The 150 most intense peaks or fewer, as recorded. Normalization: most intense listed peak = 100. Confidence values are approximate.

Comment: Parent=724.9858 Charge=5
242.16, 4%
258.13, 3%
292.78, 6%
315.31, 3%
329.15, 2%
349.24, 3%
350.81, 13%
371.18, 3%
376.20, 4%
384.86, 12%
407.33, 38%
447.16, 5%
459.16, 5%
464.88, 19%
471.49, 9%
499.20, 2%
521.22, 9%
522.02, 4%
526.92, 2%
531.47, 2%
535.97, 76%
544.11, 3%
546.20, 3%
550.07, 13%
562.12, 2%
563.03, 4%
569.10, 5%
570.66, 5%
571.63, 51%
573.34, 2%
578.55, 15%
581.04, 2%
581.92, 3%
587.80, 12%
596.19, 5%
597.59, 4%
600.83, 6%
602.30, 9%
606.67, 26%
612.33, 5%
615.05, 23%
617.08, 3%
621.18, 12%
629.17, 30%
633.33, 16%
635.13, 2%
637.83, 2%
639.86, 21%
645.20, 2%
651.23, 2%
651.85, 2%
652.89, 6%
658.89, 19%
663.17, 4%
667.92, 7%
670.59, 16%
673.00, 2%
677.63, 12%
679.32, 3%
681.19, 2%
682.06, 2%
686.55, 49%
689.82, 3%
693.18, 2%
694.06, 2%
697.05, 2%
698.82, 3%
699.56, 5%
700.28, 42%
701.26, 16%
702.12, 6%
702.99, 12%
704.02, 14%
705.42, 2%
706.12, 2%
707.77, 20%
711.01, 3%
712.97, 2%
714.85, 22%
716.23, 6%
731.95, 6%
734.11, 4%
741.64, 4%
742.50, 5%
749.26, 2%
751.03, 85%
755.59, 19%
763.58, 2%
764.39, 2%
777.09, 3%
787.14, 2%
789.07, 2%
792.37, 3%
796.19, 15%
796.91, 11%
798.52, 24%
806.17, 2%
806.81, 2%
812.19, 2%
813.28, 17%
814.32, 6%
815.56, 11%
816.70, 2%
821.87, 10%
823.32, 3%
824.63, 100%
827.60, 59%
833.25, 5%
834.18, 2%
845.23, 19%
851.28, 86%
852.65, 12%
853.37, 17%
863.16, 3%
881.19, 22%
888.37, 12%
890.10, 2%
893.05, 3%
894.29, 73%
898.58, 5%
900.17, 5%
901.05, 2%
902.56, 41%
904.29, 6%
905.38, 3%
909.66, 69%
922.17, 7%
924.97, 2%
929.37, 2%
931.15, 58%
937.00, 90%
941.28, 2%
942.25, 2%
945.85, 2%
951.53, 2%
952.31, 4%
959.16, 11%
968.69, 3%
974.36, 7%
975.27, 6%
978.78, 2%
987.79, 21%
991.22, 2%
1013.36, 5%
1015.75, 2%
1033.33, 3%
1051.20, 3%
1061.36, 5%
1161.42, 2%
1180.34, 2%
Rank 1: (tmt)-SAAIGALQEASEAYLVGLFEDTNLC(cam)AIHAK(tmt), probability 99%
Formula: C155[13C]8H260N38[15N]2O50S
Mass error: -1.0 ppm
Explained intensity: 58%
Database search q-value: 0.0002
Precursor neutral mass: 3619.893 Da
Termini: one end was not made by the enzyme
Residues the ladder does not order: S1-A3, I4-A6, A13-L15, D21-T22, N23-L24, A26-A29
Identified fragments: y1+ 376.20, y5++ 384.86, y6++ 464.88, y8++ 578.55, y10++ 686.55, y11++ 751.03, y12++ 824.63, y13++ 881.19, y14++ 909.66, y15++ 959.16, y15+++ 639.86, y18+++ 755.59, y19+++ 798.52, y20+++ 827.60, y21+++ 851.28, y22+++ 894.29, y23+++ 937.00, b3+ 459.16, b6+ 700.28, b9++ 535.97, b15++ 853.37, b16++ 902.56, b17++ 931.15, b18++ 987.79, b5+ or y9++ 629.17, b6+ 13C 701.26

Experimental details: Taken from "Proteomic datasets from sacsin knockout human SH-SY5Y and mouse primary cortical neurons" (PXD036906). The biological material was derived from Mus musculus. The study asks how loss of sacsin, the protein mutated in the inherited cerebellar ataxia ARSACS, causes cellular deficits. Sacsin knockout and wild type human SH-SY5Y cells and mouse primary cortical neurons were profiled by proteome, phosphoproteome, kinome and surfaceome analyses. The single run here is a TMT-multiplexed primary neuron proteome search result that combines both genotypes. Proteolysis: trypsin. Fragmentation used: CID. Fragment m/z values are accurate only to about 0.5.